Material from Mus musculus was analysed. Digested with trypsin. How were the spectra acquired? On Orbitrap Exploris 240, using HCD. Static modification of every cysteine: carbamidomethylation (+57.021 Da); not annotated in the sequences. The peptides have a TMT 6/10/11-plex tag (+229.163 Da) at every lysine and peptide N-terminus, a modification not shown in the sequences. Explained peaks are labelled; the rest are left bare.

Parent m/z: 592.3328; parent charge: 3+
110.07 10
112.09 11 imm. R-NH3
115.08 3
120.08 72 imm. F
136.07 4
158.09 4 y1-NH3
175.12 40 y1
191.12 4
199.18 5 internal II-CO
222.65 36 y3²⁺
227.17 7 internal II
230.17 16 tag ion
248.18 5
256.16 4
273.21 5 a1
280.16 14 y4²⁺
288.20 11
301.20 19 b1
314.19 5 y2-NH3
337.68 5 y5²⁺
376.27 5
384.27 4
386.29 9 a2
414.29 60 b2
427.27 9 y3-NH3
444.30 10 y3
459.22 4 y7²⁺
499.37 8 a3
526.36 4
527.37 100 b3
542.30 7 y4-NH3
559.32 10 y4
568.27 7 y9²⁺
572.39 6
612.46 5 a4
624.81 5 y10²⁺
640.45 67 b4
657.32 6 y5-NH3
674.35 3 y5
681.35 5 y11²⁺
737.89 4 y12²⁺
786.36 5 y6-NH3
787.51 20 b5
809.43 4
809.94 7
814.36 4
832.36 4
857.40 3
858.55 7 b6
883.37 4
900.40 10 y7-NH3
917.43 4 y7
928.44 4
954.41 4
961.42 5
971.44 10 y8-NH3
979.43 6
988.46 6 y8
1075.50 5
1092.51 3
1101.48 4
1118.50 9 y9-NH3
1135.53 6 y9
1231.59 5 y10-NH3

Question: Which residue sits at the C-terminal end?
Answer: R = arginine.

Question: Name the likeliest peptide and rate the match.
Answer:
  AIIIFANEDDIRR 99%

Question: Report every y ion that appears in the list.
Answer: y1, y3, y4, y5, y7, y8, y9, y10, y11 and y12.

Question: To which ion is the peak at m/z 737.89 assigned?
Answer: That peak, m/z 737.89, is y12²⁺: the last 12 residues (IIIFANEDDIRR), charge 2+.

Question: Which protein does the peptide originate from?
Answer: Metabotropic glutamate receptor 4 (Grm4, Q68EF4), residues 280 to 292.

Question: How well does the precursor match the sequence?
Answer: Error in ppm: -9.8 (calculated m/z 592.3386).